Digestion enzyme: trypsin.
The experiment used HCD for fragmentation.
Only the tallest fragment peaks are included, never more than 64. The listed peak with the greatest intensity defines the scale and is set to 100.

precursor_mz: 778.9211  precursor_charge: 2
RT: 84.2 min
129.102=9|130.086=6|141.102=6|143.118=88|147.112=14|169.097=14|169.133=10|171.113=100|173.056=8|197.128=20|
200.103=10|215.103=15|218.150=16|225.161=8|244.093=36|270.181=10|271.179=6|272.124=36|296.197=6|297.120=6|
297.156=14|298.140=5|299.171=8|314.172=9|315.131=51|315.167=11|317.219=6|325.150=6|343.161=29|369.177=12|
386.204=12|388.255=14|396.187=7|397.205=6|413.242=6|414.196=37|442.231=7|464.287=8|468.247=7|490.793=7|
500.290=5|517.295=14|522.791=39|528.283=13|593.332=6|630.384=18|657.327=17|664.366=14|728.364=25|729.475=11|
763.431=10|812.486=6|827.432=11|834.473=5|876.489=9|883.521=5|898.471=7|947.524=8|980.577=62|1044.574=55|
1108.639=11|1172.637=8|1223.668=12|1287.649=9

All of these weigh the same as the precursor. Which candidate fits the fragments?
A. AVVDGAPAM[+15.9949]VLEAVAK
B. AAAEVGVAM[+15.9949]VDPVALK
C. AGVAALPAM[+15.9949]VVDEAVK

A

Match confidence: 99%
Explained peaks: 129.102 -> y1-H2O; 130.086 -> y1-NH3; 143.118 -> a2; 147.112 -> y1; 171.113 -> b2; 218.150 -> y2; 244.093 -> int DGA; 270.181 -> b3; 272.124 -> int VDG; 297.156 -> int GAPA; 314.172 -> int VVD; 317.219 -> y3; 343.161 -> int VDGA; 388.255 -> y4; 413.242 -> int VLEA; 442.231 -> b5; 490.793 -> y10-CH4SO++; 517.295 -> y5; 522.791 -> y10++; 528.283 -> int PAM[+15.9949]VL; 630.384 -> y6; 657.327 -> int PAM[+15.9949]VLE; 812.486 -> y8-CH4SO; 876.489 -> y8; 883.521 -> y9-CH4SO; 947.524 -> y9; 980.577 -> y10-CH4SO; 1044.574 -> y10; 1108.639 -> y12-CH4SO; 1172.637 -> y12; 1223.668 -> y13-CH4SO; 1287.649 -> y13